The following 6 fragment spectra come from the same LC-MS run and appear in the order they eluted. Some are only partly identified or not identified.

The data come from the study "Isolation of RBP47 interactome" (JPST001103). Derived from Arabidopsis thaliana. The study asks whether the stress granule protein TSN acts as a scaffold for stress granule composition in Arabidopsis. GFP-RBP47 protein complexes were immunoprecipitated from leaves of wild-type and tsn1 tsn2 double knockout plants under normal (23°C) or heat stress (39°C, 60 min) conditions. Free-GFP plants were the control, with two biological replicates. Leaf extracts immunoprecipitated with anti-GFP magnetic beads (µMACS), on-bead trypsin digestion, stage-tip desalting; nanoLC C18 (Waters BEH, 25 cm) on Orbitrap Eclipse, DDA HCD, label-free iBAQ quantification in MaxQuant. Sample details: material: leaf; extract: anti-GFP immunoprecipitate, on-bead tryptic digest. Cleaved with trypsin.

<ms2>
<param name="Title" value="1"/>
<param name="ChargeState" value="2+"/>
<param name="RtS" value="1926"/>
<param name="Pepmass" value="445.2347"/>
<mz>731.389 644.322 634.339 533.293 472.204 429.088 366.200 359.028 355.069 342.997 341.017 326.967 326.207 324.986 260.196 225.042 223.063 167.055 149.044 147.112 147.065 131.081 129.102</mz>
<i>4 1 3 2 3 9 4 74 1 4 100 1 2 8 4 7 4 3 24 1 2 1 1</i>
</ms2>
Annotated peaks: y1 +K (147.11); y2 +I (260.20); y5 +SAD (533.29); y6 +T (634.34); y7 +P (731.39); y7(2+) (366.20); y1-H2O (129.10); a2 (131.08)
Assignment: ASPTSADIK
Confidence in the match: moderate
Other contenders: ASPTTGDIK - very low
The fragments do not clearly separate these candidates.

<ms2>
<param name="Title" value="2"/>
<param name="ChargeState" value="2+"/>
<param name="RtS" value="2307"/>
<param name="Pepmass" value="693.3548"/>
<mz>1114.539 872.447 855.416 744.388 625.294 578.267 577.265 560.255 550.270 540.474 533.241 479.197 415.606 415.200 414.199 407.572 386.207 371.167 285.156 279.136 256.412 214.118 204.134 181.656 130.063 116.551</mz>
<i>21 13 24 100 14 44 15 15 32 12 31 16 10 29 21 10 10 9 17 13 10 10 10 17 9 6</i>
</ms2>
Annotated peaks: y2 +GK (204.13); y8 (744.39); y9 +Q (872.45); y11 +NQ (1114.54); b4 (386.21); y9-NH3 (855.42); b6-NH3 (625.29); internal-GGLG (285.16); internal-NQQ (371.17)
Assignment: ATVNQQPESGGLGK
Confidence in the match: high
Bond coverage: 5 of 13
Stretches of unproven order: A1-V3, P7-L12, G13-K14

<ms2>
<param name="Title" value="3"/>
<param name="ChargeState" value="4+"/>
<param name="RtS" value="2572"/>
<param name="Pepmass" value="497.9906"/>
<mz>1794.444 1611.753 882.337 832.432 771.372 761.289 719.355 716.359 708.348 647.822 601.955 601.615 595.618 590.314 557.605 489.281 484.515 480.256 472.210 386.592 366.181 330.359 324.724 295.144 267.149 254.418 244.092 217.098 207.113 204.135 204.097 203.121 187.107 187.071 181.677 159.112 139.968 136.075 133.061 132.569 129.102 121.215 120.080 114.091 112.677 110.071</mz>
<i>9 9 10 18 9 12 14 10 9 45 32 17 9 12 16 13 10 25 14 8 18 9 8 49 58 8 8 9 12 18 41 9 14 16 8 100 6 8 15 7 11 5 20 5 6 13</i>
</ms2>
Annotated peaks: y2 +GK (204.14); y6 (590.31); y7 +E (719.36); y8 +L (832.43); y13(2+) (647.82); y14(2+) +H (716.36); y17(3+) +DQQ (601.62); b2 +SV (187.11); y1-H2O (129.10); y15-H2O(2+) (771.37); a2 (159.11); H immonium (110.07); y17(3+) isotope (601.96)
Assignment: SVDQQHPGNGHLESGLEGK
Confidence in the match: high
Bond coverage: 7 of 18
Stretches of unproven order: S1-V2, D3-Q5, P7-H11, S14-E17, G18-K19

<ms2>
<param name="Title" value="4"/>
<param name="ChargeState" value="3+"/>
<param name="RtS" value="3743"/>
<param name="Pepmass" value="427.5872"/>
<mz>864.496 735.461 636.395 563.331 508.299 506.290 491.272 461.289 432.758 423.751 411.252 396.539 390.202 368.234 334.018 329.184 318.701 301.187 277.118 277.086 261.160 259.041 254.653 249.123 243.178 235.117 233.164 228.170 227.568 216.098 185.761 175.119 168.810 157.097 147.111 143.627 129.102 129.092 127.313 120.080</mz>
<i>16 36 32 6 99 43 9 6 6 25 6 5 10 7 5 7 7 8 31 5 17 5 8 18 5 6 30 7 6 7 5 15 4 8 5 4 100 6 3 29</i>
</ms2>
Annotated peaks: y1 +R (175.12); y4 +PHV (508.30); y4(2+) (254.65); y5 +K (636.40); y5(2+) (318.70); y6 +V (735.46); y6(2+) (368.23); y7 +E (864.50); y7(2+) (432.76); y8(2+) +F (506.29); b2 +GV (157.10); y4-NH3 (491.27); y7-H2O(2+) (423.75); a2 (129.10); internal-VK (228.17); internal-LF-CO (233.16); internal-PH (235.12); internal-FE-CO (249.12); internal-LF (261.16); internal-FE (277.12); internal-LFE (390.20); F immonium (120.08)
Assignment: GVLFEVKPHVR
Confidence in the match: very high
Bond coverage: 7 of 10
Stretches of unproven order: G1-V2, P8-V10

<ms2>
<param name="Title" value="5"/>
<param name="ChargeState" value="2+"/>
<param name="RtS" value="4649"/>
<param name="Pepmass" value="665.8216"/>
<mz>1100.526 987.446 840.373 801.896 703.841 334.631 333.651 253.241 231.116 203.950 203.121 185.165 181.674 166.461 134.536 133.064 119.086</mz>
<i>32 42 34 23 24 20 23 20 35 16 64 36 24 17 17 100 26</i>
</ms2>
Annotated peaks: y7 (840.37); y8 +F (987.45); y9 +L (1100.53); b2 +MV (231.12); a2 (203.12)
Assignment: MVLFDQATYDK
Confidence in the match: high
Bond coverage: 3 of 10
Stretches of unproven order: M1-V2, D5-K11

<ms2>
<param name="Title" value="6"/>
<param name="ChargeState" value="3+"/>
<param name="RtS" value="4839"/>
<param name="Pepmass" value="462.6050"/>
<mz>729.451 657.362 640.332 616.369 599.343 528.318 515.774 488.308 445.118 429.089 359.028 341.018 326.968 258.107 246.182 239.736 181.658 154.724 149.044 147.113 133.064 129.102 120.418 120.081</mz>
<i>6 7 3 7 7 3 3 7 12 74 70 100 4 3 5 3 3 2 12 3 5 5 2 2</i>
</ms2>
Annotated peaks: y1 +K (147.11); y2 +V (246.18); y4 +EL (488.31); y5 +Q (616.37); y6 +L (729.45); b5 (528.32); b6 +E (657.36); y1-H2O (129.10); y5-NH3 (599.34); b6-NH3 (640.33)
Assignment: KLSAQELQELVK
Confidence in the match: high
Bond coverage: 6 of 11
Stretches of unproven order: K1-Q5, E9-L10